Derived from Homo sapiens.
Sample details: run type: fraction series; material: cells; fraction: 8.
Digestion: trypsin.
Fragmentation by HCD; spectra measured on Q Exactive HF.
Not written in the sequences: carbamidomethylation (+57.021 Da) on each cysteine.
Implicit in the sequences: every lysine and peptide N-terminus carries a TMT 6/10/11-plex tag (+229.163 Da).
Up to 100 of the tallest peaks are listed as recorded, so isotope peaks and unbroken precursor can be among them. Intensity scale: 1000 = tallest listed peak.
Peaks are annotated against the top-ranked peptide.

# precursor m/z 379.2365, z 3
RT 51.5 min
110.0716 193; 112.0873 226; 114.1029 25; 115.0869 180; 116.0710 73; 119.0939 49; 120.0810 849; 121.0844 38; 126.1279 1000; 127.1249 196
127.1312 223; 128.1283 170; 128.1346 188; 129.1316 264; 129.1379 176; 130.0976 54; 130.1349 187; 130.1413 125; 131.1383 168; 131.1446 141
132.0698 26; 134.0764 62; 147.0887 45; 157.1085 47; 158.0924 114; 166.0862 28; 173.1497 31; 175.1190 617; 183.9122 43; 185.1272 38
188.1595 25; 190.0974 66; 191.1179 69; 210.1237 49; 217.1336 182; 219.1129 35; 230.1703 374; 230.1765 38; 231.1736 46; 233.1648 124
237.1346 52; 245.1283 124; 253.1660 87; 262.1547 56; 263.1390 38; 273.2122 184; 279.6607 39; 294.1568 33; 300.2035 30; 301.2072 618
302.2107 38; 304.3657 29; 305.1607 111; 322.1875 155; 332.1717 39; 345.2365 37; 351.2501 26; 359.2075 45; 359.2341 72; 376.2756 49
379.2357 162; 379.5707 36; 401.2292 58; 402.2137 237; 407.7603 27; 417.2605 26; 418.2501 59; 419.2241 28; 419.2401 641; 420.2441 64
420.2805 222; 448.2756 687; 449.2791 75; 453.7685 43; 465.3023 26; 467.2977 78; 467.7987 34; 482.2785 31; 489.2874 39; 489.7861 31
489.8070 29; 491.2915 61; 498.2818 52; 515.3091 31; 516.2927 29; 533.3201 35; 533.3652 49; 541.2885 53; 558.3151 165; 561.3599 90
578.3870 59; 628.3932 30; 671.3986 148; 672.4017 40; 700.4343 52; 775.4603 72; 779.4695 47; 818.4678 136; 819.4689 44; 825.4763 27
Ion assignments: y1+ = 175.1190, y2+ = 322.1875, y3+ = 419.2401, y3++ = 210.1237, y6++ = 418.2501, b1+ = 301.2072, b2+ = 448.2756, b3+ = 561.3599, b4++ = 359.2341, b5++ = 407.7603, y1-H2O+ = 157.1085, y1-NH3+ = 158.0924, y2-NH3+ = 305.1607, y3-H2O+ = 401.2292, y3-NH3+ = 402.2137, y4-NH3+ = 558.3151, y4-NH3++ = 279.6607, y5-NH3+ = 671.3986, y6-NH3+ = 818.4678, b4-NH3+ = 700.4343, a1+ = 273.2122, a2+ = 420.2805, a3+ = 533.3652, precursor+++ = 379.2357, int. PF-CO = 217.1336, int. PF = 245.1283, int. FIR = 417.2605, imm(R-NH3) = 112.0873, imm(F) = 120.0810, tag ion = 230.1703, reporter = 126.1279, reporter = 127.1249, reporter = 127.1312, reporter = 128.1283, reporter = 128.1346, reporter = 129.1316, reporter = 129.1379, reporter = 130.1349, reporter = 130.1413, reporter = 131.1383, reporter = 131.1446, imm(F) iso1 = 121.0844, tag ion iso1 = 231.1736, b1+ iso1 = 302.2107, precursor+++ iso1 = 379.5707, y3+ iso1 = 420.2441, b2+ iso1 = 449.2791, y5-NH3+ iso1 = 672.4017, y6-NH3+ iso1 = 819.4689
Likeliest peptide: AFIRPFR
Confidence in the match: very strong
Chemical formula: C52[13C]4H87N14[15N]O10
Precursor mass error: +1.0 ppm
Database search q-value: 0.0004
Taxon: Homo sapiens
Measured neutral mass: 1134.688 Da